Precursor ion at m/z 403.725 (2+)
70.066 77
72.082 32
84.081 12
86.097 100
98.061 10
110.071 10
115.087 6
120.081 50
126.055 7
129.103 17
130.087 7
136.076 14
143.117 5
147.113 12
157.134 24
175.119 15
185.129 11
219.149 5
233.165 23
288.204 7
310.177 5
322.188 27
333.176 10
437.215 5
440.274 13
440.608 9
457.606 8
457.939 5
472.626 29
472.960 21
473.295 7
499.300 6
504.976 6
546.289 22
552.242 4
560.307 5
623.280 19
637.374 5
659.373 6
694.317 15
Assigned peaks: 147.113 y1; 333.176 y3; 546.289 y5; 659.373 y6; 129.103 y1-H2O; 130.087 y1-NH3; 233.165 a2; 72.082 imm. V; 84.081 imm. K-NH3; 86.097 imm. L/I; 120.081 imm. F
Ranking:
* FINVGEK (near certain)
Molecular formula: C37H59N9O11 | Calculated monoisotopic mass: 805.4334 Da | Cleavages seen: 4 of 6 | Neutral mass: 805.435 Da

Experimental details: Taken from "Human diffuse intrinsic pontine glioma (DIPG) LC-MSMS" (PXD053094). The sample under study is from Homo sapiens. The proteins underwent trypsin digestion. Fragmentation was carried out by HCD, with Q Exactive HF as the instrument.